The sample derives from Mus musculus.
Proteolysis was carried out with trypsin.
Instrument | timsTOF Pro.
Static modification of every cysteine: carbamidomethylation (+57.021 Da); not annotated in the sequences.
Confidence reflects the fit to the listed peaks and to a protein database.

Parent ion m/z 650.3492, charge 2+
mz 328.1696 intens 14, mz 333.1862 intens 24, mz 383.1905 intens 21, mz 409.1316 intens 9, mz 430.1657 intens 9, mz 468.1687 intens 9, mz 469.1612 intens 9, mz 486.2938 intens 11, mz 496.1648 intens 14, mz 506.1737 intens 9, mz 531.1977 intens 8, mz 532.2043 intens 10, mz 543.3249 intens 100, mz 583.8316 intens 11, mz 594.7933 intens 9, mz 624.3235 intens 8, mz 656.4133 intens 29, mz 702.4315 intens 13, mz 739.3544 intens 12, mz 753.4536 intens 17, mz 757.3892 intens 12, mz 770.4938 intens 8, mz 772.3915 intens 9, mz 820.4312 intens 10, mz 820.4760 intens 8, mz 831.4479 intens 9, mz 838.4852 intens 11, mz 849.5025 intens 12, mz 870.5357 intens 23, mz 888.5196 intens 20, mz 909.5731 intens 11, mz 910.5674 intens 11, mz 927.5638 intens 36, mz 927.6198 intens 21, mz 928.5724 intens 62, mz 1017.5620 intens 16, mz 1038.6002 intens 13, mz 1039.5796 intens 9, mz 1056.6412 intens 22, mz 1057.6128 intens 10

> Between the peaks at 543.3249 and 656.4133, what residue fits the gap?
The spacing comes out at 113.0884. That corresponds to leucine or isoleucine (L/I), residue mass 113.0841.

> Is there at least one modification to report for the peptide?
No, there is none to report.

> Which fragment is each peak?
y(2) (333.1862), y(4) (543.3249), y(5) (656.4133), y(7) (870.5357), y(8) (927.5638), b(5) (531.1977), y(8)-H2O (909.5731), y(9)-H2O (1038.6002), y(9)-NH3 (1039.5796), y(10)-H2O^2 (583.8316), b(7)-H2O (739.3544)

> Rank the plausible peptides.
DQEGTLLPLWK, probability 99%

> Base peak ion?
The peak at m/z 543.3249 is assigned to y(4), which represents the last 4 residues (PLWK), charge 1+.